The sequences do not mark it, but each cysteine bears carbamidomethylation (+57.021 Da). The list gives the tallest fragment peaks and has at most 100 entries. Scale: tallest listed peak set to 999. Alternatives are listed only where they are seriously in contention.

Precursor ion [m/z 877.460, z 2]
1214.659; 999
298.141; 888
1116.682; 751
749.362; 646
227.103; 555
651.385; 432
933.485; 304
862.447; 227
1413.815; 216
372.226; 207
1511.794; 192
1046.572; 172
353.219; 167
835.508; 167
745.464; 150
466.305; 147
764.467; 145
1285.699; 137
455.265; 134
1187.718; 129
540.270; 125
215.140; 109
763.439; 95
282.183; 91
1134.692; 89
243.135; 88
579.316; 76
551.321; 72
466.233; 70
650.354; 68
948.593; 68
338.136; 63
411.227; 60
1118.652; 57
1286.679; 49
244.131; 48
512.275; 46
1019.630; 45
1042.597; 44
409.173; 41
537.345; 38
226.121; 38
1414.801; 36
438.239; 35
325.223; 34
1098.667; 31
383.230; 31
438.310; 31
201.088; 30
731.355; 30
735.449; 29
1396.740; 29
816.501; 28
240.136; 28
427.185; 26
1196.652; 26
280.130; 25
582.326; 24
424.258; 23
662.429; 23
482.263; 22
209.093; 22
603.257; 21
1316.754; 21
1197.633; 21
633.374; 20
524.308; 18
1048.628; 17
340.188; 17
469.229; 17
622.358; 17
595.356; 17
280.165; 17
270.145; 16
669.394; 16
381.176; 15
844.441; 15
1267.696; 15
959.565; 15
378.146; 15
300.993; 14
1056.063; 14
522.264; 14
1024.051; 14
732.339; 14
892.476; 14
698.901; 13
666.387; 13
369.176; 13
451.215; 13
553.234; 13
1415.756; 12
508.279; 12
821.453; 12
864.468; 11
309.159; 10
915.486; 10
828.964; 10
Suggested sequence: LEPEAPALALPVT[Phospho]PQK (prob. 99%)
Elemental formula: C77H129N18O26P
Calculated monoisotopic mass: 1752.9063 Da
Bond coverage: 9 of 15
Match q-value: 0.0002
Source protein: RNA polymerase II-associated protein 1 (RPAP1, Q9BWH6)
Position in protein: 309-324
Species: Homo sapiens
Neutral mass: 1752.905 Da
Labelled peaks: 372.23 is y3 +PQK, 749.36 is y6 +PVT[Phospho], 862.45 is y7 +L, 933.49 is y8 +A, 1046.57 is y9 +L, 1214.66 is y11 +PA, 1285.70 is y12 +A, 1511.79 is y14 +PE, 243.14 is b2 +LE, 340.19 is b3 +P, 469.23 is b4 +E, 540.27 is b5 +A, 892.48 is b9, 455.27 is y4-H3PO4, 651.39 is y6-H3PO4, 731.36 is y6-H2O, 732.34 is y6-NH3, 764.47 is y7-H3PO4, 844.44 is y7-H2O, 835.51 is y8-H3PO4, 948.59 is y9-H3PO4, 1019.63 is y10-H3PO4, 1116.68 is y11-H3PO4, 1196.65 is y11-H2O, 1197.63 is y11-NH3, 1187.72 is y12-H3PO4, 1267.70 is y12-H2O, 1316.75 is y13-H3PO4, 1396.74 is y13-H2O, 1413.82 is y14-H3PO4, 215.14 is a2, 512.28 is a5, 201.09 is internal-EA, 209.09 is internal-EP-H2O, 226.12 is internal-PQ, 227.10 is internal-EP, 240.14 is internal-APA, 280.13 is internal-PEA-H2O, 282.18 is internal-PAL, 298.14 is internal-PEA, 353.22 is internal-APAL, 369.18 is internal-EAPA, 378.15 is internal-PVT[Phospho], 427.19 is internal-EPEA, 466.23 is internal-PEAPA, 466.31 is internal-PALAL, 579.32 is internal-PEAPAL, 603.26 is internal-PVT[Phospho]PQ

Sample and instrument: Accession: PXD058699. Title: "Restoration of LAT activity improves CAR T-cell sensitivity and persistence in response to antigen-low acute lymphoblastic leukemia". The sample comes from Homo sapiens. Proteins were subjected to digestion with trypsin. Note that the instrument was Q Exactive HF-X. The software merged each recognised isotope cluster into one peak at charge 1.